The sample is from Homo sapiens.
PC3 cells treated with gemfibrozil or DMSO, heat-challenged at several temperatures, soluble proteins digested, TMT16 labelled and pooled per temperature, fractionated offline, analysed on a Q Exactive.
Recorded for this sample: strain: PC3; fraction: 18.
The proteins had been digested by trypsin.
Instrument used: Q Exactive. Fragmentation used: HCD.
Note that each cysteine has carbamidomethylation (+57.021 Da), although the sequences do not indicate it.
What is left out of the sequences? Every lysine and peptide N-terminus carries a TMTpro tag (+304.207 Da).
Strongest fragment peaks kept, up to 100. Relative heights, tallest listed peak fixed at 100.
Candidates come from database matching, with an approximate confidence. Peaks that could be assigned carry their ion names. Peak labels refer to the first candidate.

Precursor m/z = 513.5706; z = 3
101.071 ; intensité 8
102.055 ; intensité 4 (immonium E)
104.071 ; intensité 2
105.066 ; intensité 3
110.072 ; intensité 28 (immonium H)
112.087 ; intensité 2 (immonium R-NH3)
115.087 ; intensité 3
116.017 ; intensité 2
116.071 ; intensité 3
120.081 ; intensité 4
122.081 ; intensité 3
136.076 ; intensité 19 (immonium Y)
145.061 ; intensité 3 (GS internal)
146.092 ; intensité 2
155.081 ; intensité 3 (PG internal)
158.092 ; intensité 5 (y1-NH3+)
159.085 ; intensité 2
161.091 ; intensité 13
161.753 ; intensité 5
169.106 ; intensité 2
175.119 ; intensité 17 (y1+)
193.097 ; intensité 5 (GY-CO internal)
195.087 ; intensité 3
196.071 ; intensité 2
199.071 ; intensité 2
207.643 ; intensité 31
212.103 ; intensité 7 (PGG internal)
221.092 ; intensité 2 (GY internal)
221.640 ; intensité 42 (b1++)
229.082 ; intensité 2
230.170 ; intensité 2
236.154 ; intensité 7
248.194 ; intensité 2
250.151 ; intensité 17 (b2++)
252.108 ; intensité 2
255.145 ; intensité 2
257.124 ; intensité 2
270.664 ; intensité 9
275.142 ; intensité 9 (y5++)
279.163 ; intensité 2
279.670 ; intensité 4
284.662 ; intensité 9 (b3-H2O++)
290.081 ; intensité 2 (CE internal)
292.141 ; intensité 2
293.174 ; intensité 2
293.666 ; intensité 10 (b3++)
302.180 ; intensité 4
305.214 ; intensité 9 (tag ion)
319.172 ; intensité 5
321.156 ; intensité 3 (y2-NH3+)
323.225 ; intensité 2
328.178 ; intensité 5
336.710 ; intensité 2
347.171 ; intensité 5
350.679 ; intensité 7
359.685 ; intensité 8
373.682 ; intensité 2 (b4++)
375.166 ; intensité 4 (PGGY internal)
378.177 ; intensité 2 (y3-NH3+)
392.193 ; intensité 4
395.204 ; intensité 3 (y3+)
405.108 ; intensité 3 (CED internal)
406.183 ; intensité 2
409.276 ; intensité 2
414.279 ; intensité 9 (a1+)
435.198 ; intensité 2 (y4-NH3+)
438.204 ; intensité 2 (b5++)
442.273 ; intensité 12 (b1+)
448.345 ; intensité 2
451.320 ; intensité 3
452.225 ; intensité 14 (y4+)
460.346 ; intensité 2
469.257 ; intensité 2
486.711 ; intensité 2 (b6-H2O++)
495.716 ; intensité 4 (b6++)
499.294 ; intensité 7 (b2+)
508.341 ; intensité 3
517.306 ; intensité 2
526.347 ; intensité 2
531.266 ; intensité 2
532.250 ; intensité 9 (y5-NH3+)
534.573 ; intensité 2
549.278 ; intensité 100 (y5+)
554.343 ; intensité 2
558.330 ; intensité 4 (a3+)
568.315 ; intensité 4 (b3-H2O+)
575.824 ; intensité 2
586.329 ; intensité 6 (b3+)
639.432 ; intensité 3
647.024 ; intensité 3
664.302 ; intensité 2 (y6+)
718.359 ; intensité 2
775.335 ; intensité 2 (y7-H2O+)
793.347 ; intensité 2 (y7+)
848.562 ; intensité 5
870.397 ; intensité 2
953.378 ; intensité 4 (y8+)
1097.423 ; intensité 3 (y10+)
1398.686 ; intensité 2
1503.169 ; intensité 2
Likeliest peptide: HGSCEDPGGYR
Confidence in the match: 99%
Mods: only the fixed ones; Monoisotopic mass: 1537.6904 Da; Precursor error: -0.3 ppm; Explained intensity: 65%; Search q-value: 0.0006; Neutral mass: 1537.690 Da